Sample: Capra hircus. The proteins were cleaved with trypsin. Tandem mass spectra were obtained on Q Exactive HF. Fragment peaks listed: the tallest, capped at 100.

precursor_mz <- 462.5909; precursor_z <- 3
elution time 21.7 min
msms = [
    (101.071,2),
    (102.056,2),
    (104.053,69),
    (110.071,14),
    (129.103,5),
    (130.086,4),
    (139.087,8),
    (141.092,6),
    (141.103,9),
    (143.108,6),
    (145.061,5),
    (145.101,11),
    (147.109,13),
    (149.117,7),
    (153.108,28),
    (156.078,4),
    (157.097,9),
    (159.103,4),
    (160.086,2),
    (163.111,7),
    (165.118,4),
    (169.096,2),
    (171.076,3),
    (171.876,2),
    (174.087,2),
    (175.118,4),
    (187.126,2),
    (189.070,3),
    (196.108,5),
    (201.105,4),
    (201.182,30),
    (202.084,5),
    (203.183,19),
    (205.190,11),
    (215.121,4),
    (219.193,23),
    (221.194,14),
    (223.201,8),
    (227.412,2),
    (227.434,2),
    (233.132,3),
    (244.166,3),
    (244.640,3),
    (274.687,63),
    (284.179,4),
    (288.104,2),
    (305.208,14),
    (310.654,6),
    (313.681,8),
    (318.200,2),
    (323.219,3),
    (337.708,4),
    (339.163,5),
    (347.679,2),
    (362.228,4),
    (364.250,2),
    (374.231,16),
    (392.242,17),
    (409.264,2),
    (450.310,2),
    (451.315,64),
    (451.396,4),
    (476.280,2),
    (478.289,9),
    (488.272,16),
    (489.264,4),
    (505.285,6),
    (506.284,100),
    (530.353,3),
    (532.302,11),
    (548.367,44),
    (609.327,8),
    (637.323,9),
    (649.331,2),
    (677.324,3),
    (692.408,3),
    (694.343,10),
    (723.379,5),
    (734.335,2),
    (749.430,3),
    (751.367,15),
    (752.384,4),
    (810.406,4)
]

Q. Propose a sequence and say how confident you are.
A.
1. (+304.21)-SNMGGSPK(+304.21)	high

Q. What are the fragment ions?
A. Imm-M 104.053 | internal GS 145.061 | internal MG 189.070 | y_2 2+ 274.687 | whole tag 305.208 | y_3 2+ 318.200 | y_4-H2O 2+ 337.708 | a_1 364.250 | b_1 392.242 | y_1 451.315 | a_2 478.289 | b_2-H2O 488.272 | b_2 506.284 | y_2-H2O 530.353 | y_2 548.367 | a_3 609.327 | b_3 637.323 | b_4-NH3 677.324 | b_4 694.343 | b_5-NH3 734.335 | b_5 751.367

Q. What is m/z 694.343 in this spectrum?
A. m/z 694.343 represents b_4, namely the first 4 residues (SNMG), charge 1+.